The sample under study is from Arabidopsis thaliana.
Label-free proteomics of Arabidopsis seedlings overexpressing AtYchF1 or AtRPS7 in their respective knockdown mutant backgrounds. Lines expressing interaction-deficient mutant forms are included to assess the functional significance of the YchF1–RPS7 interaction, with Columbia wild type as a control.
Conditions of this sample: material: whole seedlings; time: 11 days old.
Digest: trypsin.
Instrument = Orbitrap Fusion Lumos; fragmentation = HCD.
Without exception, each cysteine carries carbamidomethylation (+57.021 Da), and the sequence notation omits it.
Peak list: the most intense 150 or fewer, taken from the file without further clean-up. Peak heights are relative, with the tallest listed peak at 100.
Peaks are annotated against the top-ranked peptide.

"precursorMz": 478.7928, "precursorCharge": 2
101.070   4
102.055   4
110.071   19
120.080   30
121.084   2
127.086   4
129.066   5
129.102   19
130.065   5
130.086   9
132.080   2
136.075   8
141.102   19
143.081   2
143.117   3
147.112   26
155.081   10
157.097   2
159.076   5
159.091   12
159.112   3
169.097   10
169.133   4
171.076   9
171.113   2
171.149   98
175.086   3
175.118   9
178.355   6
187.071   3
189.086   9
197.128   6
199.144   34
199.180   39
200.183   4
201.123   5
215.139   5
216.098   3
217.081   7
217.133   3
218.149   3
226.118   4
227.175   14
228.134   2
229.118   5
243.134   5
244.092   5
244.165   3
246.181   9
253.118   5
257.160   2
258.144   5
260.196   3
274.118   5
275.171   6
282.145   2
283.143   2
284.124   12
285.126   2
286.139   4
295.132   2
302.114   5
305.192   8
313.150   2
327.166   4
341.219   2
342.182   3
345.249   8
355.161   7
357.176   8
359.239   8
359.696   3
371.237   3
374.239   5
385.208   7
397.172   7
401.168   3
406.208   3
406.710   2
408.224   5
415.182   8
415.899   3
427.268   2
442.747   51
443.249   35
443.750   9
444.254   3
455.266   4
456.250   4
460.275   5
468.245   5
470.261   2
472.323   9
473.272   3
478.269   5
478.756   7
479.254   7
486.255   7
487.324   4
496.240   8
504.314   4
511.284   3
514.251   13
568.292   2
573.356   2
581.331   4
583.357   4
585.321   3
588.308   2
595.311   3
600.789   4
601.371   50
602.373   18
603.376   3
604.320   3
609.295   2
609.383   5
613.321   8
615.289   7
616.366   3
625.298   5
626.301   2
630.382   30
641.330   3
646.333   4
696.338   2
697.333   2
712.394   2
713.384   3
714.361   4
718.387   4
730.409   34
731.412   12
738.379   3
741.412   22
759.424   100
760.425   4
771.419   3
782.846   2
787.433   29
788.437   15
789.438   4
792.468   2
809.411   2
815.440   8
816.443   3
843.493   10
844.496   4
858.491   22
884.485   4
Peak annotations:
- 199.180: a(2)
- 730.409: y(6)
- 147.112: y(1)
- 129.102: y(1)-H2O
- 227.175: b(2)
- 731.412: y(6)+i
- 843.493: y(7)
- 130.086: y(1)-NH3
- 275.171: y(2)
- 374.239: y(3)
- 258.144: y(2)-NH3
- 844.496: y(7)+i
- 102.055: imm(E)
- 101.070: imm(Q)
- 200.183: a(2)+i
- 487.324: y(4)
- 713.384: y(6)-NH3
- 244.165: y(4)(2+)
- 616.366: y(5)
- 257.160: y(2)-H2O
- 712.394: y(6)-H2O
- 470.261: b(4)
- 341.219: b(3)
- 792.468: b(7)-H2O
Call: LLNELVQK
Confidence in the match: 90%
Close rivals: IINEQLVK, probability 10%
Chemical formula: C43H77N11O13 | Calculated mass: 955.5702 Da | Precursor error: +0.9 ppm | Backbone bonds with an ion: 7 of 7 | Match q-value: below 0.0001 | Neutral mass: 955.571 Da | Order not shown by the fragments: none